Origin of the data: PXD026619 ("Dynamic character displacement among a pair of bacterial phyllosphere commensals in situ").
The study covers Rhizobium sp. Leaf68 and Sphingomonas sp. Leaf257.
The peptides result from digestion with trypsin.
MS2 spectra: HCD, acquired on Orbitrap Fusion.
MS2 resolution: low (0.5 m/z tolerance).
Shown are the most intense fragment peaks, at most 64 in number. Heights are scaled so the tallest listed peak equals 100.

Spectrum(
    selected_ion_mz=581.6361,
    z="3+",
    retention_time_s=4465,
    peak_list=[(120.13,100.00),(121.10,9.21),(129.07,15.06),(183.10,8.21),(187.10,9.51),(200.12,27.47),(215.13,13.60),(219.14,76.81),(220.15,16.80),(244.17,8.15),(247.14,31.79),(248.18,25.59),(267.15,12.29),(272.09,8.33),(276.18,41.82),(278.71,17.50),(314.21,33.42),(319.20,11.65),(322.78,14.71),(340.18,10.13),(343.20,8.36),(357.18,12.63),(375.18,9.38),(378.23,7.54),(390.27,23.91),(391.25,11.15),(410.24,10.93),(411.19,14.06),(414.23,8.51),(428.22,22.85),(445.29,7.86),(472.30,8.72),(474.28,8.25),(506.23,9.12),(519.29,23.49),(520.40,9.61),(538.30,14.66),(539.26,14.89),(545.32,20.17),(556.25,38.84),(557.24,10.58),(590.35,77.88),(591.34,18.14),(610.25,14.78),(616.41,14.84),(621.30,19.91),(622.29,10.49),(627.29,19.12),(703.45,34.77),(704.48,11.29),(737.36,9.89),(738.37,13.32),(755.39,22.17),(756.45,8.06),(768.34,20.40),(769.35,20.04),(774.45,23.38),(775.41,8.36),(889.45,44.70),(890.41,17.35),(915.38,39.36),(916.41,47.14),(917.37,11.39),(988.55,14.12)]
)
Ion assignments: {"248.18": "y2", "319.20": "y3", "390.27": "y4", "519.29": "y5", "590.35": "y6", "703.45": "y7", "774.45": "y8", "889.45": "y9", "445.29": "y9++", "988.55": "y10", "244.17": "b2", "357.18": "b3", "428.22": "b4", "556.25": "b5", "627.29": "b6", "314.21": "b6++", "755.39": "b7", "378.23": "b7++", "129.07": "y1-H2O", "340.18": "b3-NH3", "410.24": "b4-H2O", "411.19": "b4-NH3", "538.30": "b5-H2O", "539.26": "b5-NH3", "610.25": "b6-NH3", "737.36": "b7-H2O", "738.37": "b7-NH3", "520.40": "y5 iso1", "557.24": "b5 iso1", "591.34": "y6 iso1", "704.48": "y7 iso1", "756.45": "b7 iso1", "775.41": "y8 iso1", "890.41": "y9 iso1"}
Interpretation: QDLAQAQVDALAEAATK [0.99]
Molecular formula: C73H123N21O28 | Calculated mass: 1741.8846 Da | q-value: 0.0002 | Measured neutral mass: 1741.886 Da | Stretches of unproven order: Q1-D2, T16-K17